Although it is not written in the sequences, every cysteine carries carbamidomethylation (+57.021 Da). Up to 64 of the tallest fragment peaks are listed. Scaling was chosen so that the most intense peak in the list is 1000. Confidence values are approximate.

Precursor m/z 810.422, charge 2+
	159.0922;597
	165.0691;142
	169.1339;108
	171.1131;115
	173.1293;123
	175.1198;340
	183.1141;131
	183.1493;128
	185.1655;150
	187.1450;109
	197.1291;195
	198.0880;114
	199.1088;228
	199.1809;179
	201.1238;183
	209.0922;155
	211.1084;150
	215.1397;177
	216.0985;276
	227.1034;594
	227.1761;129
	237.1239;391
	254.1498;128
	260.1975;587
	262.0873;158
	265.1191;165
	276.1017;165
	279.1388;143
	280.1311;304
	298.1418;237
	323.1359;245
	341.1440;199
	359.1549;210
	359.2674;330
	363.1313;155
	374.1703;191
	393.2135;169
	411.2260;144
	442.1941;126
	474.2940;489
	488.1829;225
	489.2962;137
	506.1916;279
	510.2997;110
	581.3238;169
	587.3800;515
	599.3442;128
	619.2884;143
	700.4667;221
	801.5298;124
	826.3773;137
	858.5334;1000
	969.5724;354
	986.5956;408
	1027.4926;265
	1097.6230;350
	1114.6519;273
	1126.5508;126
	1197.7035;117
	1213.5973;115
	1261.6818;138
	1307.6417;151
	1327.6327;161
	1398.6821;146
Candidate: (ac)-TTNM(ox)QQGTILDVLK - confident, 99%
Modifications: acetylation on the N-terminus and oxidation on M4
Theoretical neutral mass: 1618.8236 Da
Matched intensity: 53%
Backbone bonds with an ion: 9 of 13
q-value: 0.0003
Source protein: Tropomyosin-1 (100101174, A0A8R2M529)
Protein's organism: Bombyx mori
Fragment ions: 187.15 int(TI-CO); 197.13 int(TI-H2O); 198.09 int(TN-H2O); 199.18 int(IL-CO); 215.14 int(TI); 216.10 int(TN); 227.10 b2-H2O; 227.18 int(IL); 260.20 y2; 262.09 int(NM(ox)); 276.10 int(M(ox)Q); 341.14 b3-H2O; 359.15 b3; 359.27 y3; 442.19 b4-CH4SO; 474.29 y4; 488.18 b4-H2O; 506.19 b4; 587.38 y5; 700.47 y6; 858.53 y8; 969.57 y9-NH3; 986.60 y9; 1097.62 y10-NH3; 1114.65 y10; 1261.68 y11

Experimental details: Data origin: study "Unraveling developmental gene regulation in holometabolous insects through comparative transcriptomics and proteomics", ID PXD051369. The sample is from Bombyx mori. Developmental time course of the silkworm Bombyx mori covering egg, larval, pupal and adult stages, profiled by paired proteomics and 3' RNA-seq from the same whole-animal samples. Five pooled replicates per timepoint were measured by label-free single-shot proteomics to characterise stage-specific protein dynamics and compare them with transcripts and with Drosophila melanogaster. Recorded for this sample: material: whole animal; time: pupa, day 3 post-pupation; stage: pupa. Proteins were cut into peptides with trypsin. Fragmentation: HCD; instrument: Orbitrap Exploris 480.